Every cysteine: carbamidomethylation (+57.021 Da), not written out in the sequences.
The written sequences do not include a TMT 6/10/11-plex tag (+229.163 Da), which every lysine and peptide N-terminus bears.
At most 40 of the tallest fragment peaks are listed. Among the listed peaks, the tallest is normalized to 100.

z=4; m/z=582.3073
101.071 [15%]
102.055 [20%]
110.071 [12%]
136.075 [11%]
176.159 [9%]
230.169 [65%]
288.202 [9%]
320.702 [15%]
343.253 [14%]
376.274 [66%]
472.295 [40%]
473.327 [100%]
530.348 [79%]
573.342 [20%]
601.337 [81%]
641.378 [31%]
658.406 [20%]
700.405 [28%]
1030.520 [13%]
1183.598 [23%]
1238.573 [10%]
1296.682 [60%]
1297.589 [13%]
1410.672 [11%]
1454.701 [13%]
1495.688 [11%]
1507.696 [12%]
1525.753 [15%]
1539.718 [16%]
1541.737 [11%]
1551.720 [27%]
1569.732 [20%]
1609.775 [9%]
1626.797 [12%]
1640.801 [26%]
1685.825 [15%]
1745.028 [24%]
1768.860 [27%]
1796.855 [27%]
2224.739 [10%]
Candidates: not identified
Neutral mass: 2325.200 Da

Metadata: Organism: Nematostella vectensis. The sample: material: decellularized mesoglea (extracellular matrix). Digestion was done with trypsin. Note that the instrument was Q Exactive.